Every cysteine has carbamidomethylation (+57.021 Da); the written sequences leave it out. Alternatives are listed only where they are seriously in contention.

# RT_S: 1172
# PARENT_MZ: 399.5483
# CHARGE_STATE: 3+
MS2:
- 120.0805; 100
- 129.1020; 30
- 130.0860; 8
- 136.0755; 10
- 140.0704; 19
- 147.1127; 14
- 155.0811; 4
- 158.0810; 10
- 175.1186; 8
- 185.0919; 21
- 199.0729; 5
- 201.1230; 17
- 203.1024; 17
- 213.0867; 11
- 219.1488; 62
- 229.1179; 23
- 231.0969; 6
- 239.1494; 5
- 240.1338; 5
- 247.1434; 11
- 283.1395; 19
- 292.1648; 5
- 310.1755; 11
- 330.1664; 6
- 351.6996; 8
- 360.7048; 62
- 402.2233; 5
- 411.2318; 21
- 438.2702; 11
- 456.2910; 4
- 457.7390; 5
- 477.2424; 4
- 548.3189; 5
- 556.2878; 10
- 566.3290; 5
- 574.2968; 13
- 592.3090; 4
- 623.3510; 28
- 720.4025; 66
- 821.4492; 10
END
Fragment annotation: 147.1127 = y(1) | 310.1755 = y(2) | 438.2702 = y(3) | 566.3290 = y(4) | 623.3510 = y(5) | 720.4025 = y(6) | 360.7048 = y(6)++ | 821.4492 = y(7) | 411.2318 = y(7)++ | 247.1434 = b(2) | 129.1020 = y(1)-H2O | 130.0860 = y(1)-NH3 | 292.1648 = y(2)-H2O | 548.3189 = y(4)-H2O | 402.2233 = y(7)-H2O++ | 219.1488 = a(2) | 155.0811 = int. PG | 201.1230 = int. VE-CO | 203.1024 = int. ET-CO | 213.0867 = int. ET-H2O | 229.1179 = int. VE | 231.0969 = int. ET | 283.1395 = int. PGQ | 330.1664 = int. VET | 477.2424 = int. GQKY | 574.2968 = int. PGQKY | 120.0805 = immonium F | 136.0755 = immonium Y
Rank 1: FVETPGQKYK
Estimated confidence: confident
Calculated monoisotopic mass: 1195.6237 Da | Error: -0.5 ppm | Explained intensity: 85% | From protein: Lupus La protein (SSB, P05455) | Protein positions: 167-176 | Residues whose order the peaks leave open: F1-V2

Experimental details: The biological material was derived from Homo sapiens. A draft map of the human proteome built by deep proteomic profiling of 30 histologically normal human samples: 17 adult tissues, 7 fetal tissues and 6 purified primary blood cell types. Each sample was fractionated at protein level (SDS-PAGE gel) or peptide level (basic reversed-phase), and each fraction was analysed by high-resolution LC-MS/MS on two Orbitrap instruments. The proteins were cleaved with trypsin. Tandem mass spectra were obtained by HCD.